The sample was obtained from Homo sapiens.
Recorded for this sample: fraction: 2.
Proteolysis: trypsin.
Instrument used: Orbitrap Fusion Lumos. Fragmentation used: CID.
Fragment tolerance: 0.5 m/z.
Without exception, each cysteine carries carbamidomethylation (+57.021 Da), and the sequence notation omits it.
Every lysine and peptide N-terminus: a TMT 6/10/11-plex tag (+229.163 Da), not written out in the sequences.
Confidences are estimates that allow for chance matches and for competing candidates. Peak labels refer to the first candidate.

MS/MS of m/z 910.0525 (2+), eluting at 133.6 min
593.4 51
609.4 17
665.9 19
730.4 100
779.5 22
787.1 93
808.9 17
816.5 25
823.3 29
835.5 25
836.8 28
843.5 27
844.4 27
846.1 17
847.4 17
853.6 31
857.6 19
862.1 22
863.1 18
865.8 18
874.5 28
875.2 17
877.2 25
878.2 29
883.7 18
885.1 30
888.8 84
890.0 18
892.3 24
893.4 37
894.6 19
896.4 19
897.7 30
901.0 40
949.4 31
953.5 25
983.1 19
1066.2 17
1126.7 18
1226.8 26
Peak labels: 901.0: prec-18^2+
Candidate sequences:
1. NLHHFPLELLK (prob. 0.60)